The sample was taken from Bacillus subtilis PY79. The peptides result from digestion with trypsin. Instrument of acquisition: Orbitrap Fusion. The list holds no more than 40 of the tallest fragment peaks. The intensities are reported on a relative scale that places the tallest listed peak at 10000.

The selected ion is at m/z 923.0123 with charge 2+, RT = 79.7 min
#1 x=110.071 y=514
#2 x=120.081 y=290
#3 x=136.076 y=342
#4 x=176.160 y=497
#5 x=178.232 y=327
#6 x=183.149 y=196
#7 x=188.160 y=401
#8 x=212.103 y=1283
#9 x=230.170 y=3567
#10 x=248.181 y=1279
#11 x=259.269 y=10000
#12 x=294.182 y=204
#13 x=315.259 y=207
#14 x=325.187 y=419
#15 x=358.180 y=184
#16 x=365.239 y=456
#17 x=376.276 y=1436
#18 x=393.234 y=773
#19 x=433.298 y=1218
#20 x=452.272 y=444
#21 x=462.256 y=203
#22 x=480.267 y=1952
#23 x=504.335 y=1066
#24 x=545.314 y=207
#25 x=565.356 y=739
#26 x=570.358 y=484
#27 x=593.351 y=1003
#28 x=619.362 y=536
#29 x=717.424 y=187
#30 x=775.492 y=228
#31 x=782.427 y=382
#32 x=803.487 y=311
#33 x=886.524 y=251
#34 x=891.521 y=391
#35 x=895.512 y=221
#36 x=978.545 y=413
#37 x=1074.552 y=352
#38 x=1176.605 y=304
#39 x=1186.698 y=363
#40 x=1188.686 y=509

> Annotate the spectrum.
376.276  y1 +K[TMT6plex]
433.298  y2 +G
504.335  y3 +A
619.362  y4 +D
782.427  y5 +Y
895.512  y6 +I
393.234  b1 +[TMT6plex]-Y
480.267  b2 +S
593.351  b3 +L
803.487  b5 +PI
978.545  y7-CH4SO
1188.686  y9-CH4SO
462.256  b2-H2O
886.524  b6-CH4SO
365.239  a1
452.272  a2
565.356  a3
775.492  a5
358.180  int. PIM[Oxidation]
136.076  Imm-Y
230.170  intact tag

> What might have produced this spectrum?
[TMT6plex]-YSLPIM[Oxidation]IYDAGK[TMT6plex]
Match confidence: 99%
Competing matches: none found

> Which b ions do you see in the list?
b1, b2, b3 and b5.